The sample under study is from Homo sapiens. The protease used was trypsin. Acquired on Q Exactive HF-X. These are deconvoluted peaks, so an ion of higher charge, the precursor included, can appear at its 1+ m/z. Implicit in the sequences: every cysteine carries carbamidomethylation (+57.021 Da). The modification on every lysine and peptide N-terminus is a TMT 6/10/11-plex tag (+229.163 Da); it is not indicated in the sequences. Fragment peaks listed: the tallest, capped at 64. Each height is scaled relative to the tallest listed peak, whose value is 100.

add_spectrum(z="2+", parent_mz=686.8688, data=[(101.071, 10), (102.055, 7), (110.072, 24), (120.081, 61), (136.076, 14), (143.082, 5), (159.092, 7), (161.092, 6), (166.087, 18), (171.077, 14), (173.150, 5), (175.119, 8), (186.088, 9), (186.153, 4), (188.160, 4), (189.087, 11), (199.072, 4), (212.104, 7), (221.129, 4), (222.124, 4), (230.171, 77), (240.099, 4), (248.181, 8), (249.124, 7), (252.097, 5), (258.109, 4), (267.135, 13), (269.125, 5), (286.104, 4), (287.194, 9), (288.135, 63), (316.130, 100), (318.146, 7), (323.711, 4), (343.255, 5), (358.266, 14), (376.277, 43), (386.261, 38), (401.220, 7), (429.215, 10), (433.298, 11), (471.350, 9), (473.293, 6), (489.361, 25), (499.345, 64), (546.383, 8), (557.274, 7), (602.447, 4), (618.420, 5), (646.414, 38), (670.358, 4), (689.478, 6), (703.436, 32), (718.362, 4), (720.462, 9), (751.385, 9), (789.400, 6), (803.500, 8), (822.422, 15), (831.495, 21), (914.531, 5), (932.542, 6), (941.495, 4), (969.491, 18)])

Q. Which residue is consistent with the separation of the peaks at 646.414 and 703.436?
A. The gap equals 57.022 and corresponds to glycine (G), which has a residue mass of 57.021.

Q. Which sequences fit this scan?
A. GVIFGQTSSTF - 99%

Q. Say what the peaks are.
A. {"immonium Q": 101.071, "immonium F": 120.081, "y1": 166.087, "intact tag": 230.171, "y2-H2O": 249.124, "y2": 267.135, "b1": 287.194, "a2": 358.266, "b2": 386.261, "a3": 471.350, "b3": 499.345, "a4": 618.420, "b4": 646.414, "b5": 703.436, "a6": 803.500, "b6": 831.495, "b7-H2O": 914.531, "b7": 932.542}

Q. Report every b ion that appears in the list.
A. b1, b2, b3, b4, b5, b6 and b7.

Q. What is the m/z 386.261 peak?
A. Ion: b2. m/z: 386.261. Corresponds to the first 2 residues (GV), charge 1+.

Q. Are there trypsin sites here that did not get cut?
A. No site was missed.